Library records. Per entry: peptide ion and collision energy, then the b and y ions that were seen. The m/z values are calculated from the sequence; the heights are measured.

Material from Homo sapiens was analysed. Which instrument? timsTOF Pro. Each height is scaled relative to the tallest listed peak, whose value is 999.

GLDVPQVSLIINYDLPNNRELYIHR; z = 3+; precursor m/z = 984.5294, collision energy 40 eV
286.140 866 b3
385.208 469 b4
482.261 699 b5
610.320 787 b6
656.349 955 y10++
709.388 424 b7
712.891 999 y11++
796.420 902 b8
851.937 884 y13++
986.553 928 y7
1022.042 875 y16++
1022.588 451 b10
1122.100 654 y18++
1171.634 530 y19++
1235.664 513 y20++
1284.190 539 y21++

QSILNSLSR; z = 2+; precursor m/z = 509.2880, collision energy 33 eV
375.235 263 y3
462.267 411 y4
576.310 434 y5
689.394 942 y6
802.478 999 y7
889.510 348 y8

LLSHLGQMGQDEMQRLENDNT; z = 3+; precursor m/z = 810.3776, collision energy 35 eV
451.266 692 b4
463.178 425 y4
533.279 669 b10++
564.350 677 b5
655.314 818 b12++
720.834 999 b13++
749.430 157 b7
861.406 338 y7
880.471 779 b8
937.492 307 b9
983.977 653 b17++
989.465 338 y8
1040.999 865 b18++
1065.551 503 b10
1098.512 291 b19++
1155.534 464 b20++
1180.578 551 b11
1309.620 535 b12
1364.575 456 y11